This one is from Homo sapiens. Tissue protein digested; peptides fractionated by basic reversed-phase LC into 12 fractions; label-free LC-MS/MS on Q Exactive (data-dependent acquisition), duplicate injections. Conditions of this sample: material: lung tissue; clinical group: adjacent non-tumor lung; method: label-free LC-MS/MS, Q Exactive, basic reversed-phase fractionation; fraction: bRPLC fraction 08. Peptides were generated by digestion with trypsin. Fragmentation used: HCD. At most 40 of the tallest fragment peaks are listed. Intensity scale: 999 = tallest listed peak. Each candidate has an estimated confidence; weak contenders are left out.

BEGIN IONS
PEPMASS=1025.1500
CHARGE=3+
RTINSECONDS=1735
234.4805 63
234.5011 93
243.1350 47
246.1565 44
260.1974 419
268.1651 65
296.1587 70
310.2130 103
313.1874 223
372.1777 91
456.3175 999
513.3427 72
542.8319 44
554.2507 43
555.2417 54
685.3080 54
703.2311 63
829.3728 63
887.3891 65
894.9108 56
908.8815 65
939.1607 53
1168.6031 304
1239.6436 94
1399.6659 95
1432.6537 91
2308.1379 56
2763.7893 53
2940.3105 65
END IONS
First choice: QALEEFQKEVSSC[Carbamidomethyl]HC[Carbamidomethyl]APC[Carbamidomethyl]QGNGVPVLK isolated at M+1 - 0.60
Neutral mass: 3072.428 Da (M+1 peak)
Annotated peaks:
- 456.3175: y4
- 260.1974: y2
- 1168.6031: y11
- 313.1874: b3
- 310.2130: int. PVL
- 1399.6659: y13
- 1239.6436: y12
- 372.1777: int. LEE
- 296.1587: b3-NH3
- 908.8815: b15-NH3++
- 829.3728: b7-NH3
- 243.1350: int. LE
- 554.2507: b5-NH3